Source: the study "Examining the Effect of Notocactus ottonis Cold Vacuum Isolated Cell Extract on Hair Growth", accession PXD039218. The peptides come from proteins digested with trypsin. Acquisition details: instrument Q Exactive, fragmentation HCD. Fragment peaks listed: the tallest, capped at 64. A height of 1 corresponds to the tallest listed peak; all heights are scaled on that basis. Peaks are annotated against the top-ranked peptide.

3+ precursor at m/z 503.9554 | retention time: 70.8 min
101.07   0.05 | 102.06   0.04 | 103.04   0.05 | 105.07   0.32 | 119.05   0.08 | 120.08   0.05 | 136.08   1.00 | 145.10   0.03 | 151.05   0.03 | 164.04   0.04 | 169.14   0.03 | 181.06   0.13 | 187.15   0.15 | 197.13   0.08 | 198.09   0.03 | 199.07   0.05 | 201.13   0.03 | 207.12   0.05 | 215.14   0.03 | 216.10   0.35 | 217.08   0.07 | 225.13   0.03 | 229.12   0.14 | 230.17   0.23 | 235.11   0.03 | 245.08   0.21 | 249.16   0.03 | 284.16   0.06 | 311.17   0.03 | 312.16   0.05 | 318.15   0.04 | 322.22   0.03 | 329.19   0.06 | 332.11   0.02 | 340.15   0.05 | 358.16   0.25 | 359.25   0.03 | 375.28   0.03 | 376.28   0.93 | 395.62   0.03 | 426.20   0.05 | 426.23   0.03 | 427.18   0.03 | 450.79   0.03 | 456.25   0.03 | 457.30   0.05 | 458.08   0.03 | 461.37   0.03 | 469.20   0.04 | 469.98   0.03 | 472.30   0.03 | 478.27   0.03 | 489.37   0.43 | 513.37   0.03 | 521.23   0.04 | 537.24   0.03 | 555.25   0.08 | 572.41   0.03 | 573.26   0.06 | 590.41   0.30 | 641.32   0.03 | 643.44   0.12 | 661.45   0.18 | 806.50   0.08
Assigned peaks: y1 = 376.28, y2 = 489.37, y3 = 590.41, y4 = 661.45, b2 = 216.10, b3 = 329.19, b5 = 573.26, y1-NH3 = 359.25, y3-H2O = 572.41, y4-H2O = 643.44, y4-H2O++ = 322.22, y5-H2O = 806.50, b2-H2O = 198.09, b2-NH3 = 199.07, b3-H2O = 311.17, b3-NH3 = 312.16, b4-H2O = 426.20, b4-NH3 = 427.18, b5-H2O = 555.25, int TI-CO = 187.15, int TI-H2O = 197.13, int ID-CO = 201.13, int YA-CO = 207.12, int TI = 215.14, int DE-CO = 217.08, int ID = 229.12, int YA = 235.11, int DE = 245.08, int IDE-H2O = 340.15, int IDE = 358.16, int DELY = 521.23, Imm-Q = 101.07, Imm-E = 102.06, Imm-Y = 136.08, cleaved tag = 230.17
Top candidate: SQIDELYATIK(+229.16)
How sure: near certain
Modifications: a TMT 6/10/11-plex tag on K11
Molecular formula: C65[13C]4H113N14[15N]O22
Share of listed intensity explained: 79%
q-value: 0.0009
Source protein: Long-chain-fatty-acid--CoA ligase 1 (Acsl1, P41216)